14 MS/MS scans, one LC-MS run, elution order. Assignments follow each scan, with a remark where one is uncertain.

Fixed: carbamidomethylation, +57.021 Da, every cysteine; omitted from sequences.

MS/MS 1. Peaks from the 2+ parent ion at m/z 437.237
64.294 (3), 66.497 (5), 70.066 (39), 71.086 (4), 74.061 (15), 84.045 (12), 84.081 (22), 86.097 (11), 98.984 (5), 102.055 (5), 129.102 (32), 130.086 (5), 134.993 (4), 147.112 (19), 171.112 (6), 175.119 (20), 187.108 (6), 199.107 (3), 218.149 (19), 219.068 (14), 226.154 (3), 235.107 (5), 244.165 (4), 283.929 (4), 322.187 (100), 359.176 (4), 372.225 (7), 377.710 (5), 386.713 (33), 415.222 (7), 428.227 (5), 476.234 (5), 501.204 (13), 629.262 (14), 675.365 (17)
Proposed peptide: TPAKEEAK
Probability: 99%
Modifications: none
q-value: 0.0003
Peaks accounted for: 147.112: y1 +K, 218.149: y2 +A, 476.234: y4 +EE, 675.365: y6 +AK, 386.713: y7 2+ +P, 199.107: b2 +TP, 129.102: y1-H2O, 130.086: y1-NH3, 377.710: y7-H2O 2+, 74.061: a1, 171.112: a2, 428.227: parent-H2O 2+, 70.066: imm P, 84.045: imm E-H2O, 84.081: imm K-NH3, 102.055: imm E

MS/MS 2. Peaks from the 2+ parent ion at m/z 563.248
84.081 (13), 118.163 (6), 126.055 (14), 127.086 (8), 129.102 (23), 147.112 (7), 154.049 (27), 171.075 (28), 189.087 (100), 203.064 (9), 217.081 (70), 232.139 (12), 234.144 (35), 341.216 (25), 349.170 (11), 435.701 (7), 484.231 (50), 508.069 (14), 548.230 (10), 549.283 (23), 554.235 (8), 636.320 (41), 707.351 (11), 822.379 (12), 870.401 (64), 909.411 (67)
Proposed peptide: SESDASSLDSK
Probability: 99%
Modifications: none
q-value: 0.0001
Peaks accounted for: 147.112: y1 +K, 234.144: y2 +S, 349.170: y3 +D, 549.283: y5 +SL, 636.320: y6 +S, 707.351: y7 +A, 822.379: y8 +D, 909.411: y9 +S, 217.081: b2 +SE, 129.102: y1-H2O, 189.087: a2, 554.235: parent-H2O 2+, 203.064: int(SD), 84.081: imm K-NH3

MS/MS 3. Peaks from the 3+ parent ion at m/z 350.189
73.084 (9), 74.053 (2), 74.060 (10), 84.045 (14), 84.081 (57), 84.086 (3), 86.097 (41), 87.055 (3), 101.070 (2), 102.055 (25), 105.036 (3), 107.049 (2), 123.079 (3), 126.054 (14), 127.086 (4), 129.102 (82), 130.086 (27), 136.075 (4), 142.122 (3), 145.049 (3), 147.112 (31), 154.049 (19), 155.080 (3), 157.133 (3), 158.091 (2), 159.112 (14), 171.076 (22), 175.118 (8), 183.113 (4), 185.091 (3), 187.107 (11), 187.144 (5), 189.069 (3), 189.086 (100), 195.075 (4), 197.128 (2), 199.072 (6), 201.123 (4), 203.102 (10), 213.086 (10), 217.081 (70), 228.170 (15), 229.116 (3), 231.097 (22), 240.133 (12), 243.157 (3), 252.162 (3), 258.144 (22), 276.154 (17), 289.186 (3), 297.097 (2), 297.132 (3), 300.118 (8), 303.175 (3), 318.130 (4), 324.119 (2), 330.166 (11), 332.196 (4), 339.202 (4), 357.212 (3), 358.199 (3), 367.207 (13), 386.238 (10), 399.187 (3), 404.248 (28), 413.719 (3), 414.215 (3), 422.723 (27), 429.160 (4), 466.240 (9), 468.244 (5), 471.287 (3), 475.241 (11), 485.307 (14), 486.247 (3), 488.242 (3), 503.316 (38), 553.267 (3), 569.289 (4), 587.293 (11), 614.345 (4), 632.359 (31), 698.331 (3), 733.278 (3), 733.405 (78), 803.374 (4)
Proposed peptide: VSETEVKEK
Probability: 99%
Modifications: none
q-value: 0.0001
Peaks accounted for: 147.112: y1 +K, 74.060: y1 2+, 276.154: y2 +E, 404.248: y3 +K, 503.316: y4 +V, 252.162: y4 2+, 632.359: y5 +E, 733.405: y6 +T, 367.207: y6 2+, 475.241: y8 2+ +SE, 187.107: b2 +VS, 129.102: y1-H2O, 130.086: y1-NH3, 258.144: y2-H2O, 386.238: y3-H2O, 485.307: y4-H2O, 243.157: y4-H2O 2+, 614.345: y5-H2O, 358.199: y6-H2O 2+, 422.723: y7-H2O 2+, 466.240: y8-H2O 2+, 399.187: b4-H2O, 159.112: a2, 300.118: int(SET-H2O), 318.130: int(SET), 330.166: int(TEV), 339.202: int(EVK-H2O), 357.212: int(EVK), 84.045: imm E-H2O, 84.081: imm K-NH3, 102.055: imm E

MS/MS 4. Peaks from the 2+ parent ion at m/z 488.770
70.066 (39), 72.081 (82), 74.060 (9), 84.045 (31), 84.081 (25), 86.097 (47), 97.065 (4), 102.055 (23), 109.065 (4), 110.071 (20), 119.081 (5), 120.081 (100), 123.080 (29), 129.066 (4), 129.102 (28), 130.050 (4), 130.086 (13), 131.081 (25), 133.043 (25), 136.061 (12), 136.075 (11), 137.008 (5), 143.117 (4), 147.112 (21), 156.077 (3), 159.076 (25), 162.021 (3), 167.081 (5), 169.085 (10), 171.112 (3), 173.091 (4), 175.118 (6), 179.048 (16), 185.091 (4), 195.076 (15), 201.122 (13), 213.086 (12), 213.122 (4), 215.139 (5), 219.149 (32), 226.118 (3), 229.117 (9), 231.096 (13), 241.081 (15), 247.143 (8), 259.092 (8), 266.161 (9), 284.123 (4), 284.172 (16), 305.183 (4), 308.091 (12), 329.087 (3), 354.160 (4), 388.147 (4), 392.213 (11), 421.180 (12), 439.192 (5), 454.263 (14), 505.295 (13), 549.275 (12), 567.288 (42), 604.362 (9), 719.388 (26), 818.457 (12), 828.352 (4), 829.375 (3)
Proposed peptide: SAVDVISSAK
Probability: 99%
Modifications: none
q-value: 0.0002
Peaks accounted for: 147.112: y1 +K, 305.183: y3 +SA, 392.213: y4 +S, 505.295: y5 +I, 604.362: y6 +V, 719.388: y7 +D, 818.457: y8 +V, 159.076: b2 +SA, 129.102: y1-H2O, 130.086: y1-NH3, 201.122: y2-NH3, 131.081: a2, 72.081: imm V, 84.081: imm K-NH3, 86.097: imm L/I

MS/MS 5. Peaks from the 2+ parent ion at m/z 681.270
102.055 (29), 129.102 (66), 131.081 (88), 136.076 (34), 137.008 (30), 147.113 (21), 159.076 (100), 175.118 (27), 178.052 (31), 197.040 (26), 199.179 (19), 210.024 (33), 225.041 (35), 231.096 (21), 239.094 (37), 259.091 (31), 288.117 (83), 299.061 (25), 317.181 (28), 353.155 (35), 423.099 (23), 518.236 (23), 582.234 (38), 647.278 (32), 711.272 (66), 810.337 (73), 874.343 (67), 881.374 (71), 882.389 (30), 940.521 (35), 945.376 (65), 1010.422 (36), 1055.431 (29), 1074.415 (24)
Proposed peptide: SAEEAYEEMM(+15.99)R
Probability: 50%
Also possible: SAEEAYEEM(+15.99)MR (prob. 45%)
The peaks do not settle the modification site.
Peaks accounted for (best match): 175.118: y1 +R, 582.234: y4 +EMM(+15.99), 711.272: y5 +E, 874.343: y6 +Y, 945.376: y7 +A, 1074.415: y8 +E, 159.076: b2 +SA, 288.117: b3 +E, 518.236: y4-CH4SO, 647.278: y5-CH4SO, 810.337: y6-CH4SO, 881.374: y7-CH4SO, 1010.422: y8-CH4SO, 131.081: a2, 231.096: int(EE-CO), 259.091: int(EE), 102.055: imm E, 136.076: imm Y

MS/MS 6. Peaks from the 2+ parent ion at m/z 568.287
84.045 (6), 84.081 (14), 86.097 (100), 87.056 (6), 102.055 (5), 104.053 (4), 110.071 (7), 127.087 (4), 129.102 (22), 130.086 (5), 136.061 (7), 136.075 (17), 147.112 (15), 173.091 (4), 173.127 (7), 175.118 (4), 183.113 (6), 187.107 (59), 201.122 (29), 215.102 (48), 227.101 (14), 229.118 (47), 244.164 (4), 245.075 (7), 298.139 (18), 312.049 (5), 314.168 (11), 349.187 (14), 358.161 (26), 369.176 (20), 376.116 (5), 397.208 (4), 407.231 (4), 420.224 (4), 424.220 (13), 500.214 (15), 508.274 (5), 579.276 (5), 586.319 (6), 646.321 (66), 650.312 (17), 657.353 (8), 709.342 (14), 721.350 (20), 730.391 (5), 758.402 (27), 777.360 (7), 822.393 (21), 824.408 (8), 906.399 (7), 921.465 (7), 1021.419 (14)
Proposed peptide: DVVTAAGDM(+15.99)LK
Probability: 99%
Modifications: oxidation on M9
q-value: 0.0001
Peaks accounted for: 147.112: y1 +K, 407.231: y3 +M(+15.99)L, 579.276: y5 +GD, 650.312: y6 +A, 721.350: y7 +A, 822.393: y8 +T, 921.465: y9 +V, 215.102: b2 +DV, 314.168: b3 +V, 129.102: y1-H2O, 130.086: y1-NH3, 586.319: y6-CH4SO, 657.353: y7-CH4SO, 758.402: y8-CH4SO, 397.208: b4-H2O, 187.107: a2, 84.081: imm K-NH3, 86.097: imm L/I, 104.053: imm M
Probable second peptide in the scan: IDEMPEAAMK (2+, m/z 567.76): 229.118: b2, 349.187: y3, 358.161: b3, 420.224: y4, 646.321: y6, 777.360: y7, 906.399: y8, 1021.419: y9

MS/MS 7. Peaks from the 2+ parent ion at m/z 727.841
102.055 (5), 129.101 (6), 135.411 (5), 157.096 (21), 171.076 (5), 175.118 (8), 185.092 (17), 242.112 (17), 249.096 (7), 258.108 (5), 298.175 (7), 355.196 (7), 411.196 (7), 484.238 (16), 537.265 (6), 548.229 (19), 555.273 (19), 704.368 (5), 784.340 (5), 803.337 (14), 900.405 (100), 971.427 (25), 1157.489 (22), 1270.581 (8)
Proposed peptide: IPSGEDCS(+79.97)LKLR
Probability: 55%
Peaks accounted for: 175.118: y1 +R, 971.427: y7, 1157.489: y9 +GE, 298.175: b3 +IPS, 355.196: b4 +G, 484.238: b5 +E, 242.112: int(PSG), 102.055: imm E

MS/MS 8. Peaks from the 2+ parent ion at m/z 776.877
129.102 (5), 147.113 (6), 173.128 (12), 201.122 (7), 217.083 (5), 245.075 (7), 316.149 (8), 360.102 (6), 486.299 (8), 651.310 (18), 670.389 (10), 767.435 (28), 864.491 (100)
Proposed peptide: SLDEDEPPPSPLTR
Probability: 90%
Modifications: none
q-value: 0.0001
Peaks accounted for: 486.299: y4, 670.389: y6 +PS, 767.435: y7 +P, 864.491: y8 +P, 201.122: b2 +SL, 316.149: b3 +D, 173.128: a2, 217.083: int(DE-CO), 245.075: int(DE), 360.102: int(DED)

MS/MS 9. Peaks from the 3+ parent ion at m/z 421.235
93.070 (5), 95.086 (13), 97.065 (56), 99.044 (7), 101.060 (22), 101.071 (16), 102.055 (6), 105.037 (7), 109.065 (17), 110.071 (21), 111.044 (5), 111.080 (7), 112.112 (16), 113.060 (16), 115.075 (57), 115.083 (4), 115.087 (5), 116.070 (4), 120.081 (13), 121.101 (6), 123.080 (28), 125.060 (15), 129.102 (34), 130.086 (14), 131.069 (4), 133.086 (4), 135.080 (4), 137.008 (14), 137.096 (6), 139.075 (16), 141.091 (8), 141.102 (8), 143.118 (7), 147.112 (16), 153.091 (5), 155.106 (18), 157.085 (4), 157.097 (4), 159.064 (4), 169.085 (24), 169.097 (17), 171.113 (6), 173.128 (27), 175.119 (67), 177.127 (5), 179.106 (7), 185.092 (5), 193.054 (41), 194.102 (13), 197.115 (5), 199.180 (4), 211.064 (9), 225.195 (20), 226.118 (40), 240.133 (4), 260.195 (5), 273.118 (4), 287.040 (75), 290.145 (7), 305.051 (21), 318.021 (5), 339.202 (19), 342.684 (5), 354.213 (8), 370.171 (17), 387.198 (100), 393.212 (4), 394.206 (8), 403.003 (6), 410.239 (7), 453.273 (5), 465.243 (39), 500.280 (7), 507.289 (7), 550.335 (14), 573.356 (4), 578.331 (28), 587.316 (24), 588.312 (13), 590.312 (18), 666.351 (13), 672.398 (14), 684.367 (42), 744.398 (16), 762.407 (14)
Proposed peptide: APAPQLPSIPDR
Probability: 99%
Modifications: none
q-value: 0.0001
Peaks accounted for: 175.119: y1 +R, 290.145: y2 +D, 387.198: y3 +P, 194.102: y3 2+, 500.280: y4 +I, 587.316: y5 +S, 684.367: y6 +P, 342.684: y6 2+, 169.097: b2 +AP, 240.133: b3 +A, 465.243: b5 +PQ, 578.331: b6 +L, 762.407: b8 +PS, 273.118: y2-NH3, 370.171: y3-NH3, 666.351: y6-H2O, 744.398: b8-H2O, 141.102: a2, 550.335: a6, 339.202: int(PQL), 394.206: int(PAPQ), 410.239: int(APQL), 507.289: int(PAPQL), 101.071: imm Q

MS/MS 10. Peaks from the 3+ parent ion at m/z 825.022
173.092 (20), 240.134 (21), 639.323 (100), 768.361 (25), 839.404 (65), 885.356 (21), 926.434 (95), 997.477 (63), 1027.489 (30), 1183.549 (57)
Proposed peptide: TAACHTSSS(+79.97)PPIDAASAEPYGFR
Probability: 55%
Also possible: TAACHTSS(+79.97)SPPIDAASAEPYGFR (prob. 15%); TAACHTS(+79.97)SSPPIDAASAEPYGFR (prob. 10%); TAACHT(+79.97)SSSPPIDAASAEPYGFR (prob. 5%)
The peaks do not settle the modification site.
Peaks accounted for (best match): 639.323: y5, 768.361: y6 +E, 839.404: y7 +A, 926.434: y8 +S, 997.477: y9 +A, 1183.549: y11 +DA, 173.092: b2 +TA, 885.356: b9-H3PO4

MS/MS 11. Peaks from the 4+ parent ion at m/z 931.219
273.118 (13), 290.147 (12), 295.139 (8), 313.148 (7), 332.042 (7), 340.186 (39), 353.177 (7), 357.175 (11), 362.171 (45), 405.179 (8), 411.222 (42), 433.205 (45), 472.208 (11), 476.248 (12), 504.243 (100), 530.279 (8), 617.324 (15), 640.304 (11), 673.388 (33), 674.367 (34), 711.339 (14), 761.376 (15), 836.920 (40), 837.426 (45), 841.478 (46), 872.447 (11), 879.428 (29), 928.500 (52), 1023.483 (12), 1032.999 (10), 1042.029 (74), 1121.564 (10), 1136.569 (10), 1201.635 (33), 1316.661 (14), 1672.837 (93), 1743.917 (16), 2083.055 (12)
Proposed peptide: DVFAALGSPAPAAGASGQAPELAPSTADSSVSPAPAKTEK
Probability: 90%
Modifications: none
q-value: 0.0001
Peaks accounted for: 673.388: y6, 841.478: y8 +PA, 928.500: y9 +S, 1201.635: y12 +SSV, 1316.661: y13 +D, 1672.837: y17, 836.920: y17 2+, 872.447: y18 2+ +A, 2083.055: y21 +PEL, 1042.029: y21 2+, 362.171: b3 +DVF, 433.205: b4 +A, 504.243: b5 +A, 617.324: b6 +L, 761.376: b8 +GS, 476.248: a5, 273.118: int(SGQ), 290.147: int(FAA), 313.148: int(GSPA), 340.186: int(PEL), 353.177: int(SPAP), 357.175: int(APST), 411.222: int(APEL), 837.426: y17 2+ isotope

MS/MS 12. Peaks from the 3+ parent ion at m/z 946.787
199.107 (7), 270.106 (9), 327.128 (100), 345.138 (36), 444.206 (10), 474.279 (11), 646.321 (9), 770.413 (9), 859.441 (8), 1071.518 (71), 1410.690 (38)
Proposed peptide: (+42.01)-ASSGVPVSAAGSANETPEIPDNVGDWLR
Probability: 90%
Modifications: acetylation on the N-terminus
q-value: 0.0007
Peaks accounted for: 474.279: y3 +WLR, 646.321: y5 +GD, 859.441: y7 +NV, 1071.518: y9 +PD, 1410.690: y12 +PEI, 345.138: b4, 444.206: b5 +V, 270.106: b3-H2O, 327.128: b4-H2O, 199.107: int(TP)

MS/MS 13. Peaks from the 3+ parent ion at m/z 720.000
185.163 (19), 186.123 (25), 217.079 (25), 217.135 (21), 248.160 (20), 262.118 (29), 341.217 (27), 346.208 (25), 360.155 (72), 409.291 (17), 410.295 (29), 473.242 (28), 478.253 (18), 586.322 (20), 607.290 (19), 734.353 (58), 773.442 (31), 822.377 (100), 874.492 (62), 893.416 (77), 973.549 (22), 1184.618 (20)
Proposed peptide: FNPFDLISDSEASQEETTK
Probability: 90%
Modifications: none
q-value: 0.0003
Peaks accounted for: 248.160: y2 +TK, 478.253: y4 +ET, 607.290: y5 +E, 822.377: y7 +SQ, 893.416: y8 +A, 262.118: b2 +FN, 734.353: b6, 217.079: int(SE), 360.155: int(PFD), 586.322: int(PFDLI)

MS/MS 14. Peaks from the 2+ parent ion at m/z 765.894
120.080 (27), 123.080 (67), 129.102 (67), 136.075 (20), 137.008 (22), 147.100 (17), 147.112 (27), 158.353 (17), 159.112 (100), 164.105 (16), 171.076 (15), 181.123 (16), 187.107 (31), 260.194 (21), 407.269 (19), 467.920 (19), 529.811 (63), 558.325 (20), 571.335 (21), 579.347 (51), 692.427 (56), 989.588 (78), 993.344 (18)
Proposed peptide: SVSTS(+79.97)PSILTAFLK
Probability: 90%
Modifications: phosphorylation on S5
Peaks accounted for: 147.112: y1 +K, 260.194: y2 +L, 407.269: y3 +F, 579.347: y5 +TA, 692.427: y6 +L, 989.588: y9 +PSI, 187.107: b2 +SV, 129.102: y1-H2O, 529.811: y10-H3PO4 2+, 159.112: a2, 120.080: imm F

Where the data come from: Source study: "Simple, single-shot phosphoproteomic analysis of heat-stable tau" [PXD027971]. Species in the dataset: Macaca mulatta and Rattus norvegicus. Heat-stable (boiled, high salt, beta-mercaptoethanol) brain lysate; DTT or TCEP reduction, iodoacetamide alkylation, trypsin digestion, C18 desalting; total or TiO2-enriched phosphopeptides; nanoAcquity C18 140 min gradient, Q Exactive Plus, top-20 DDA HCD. Digestion: trypsin.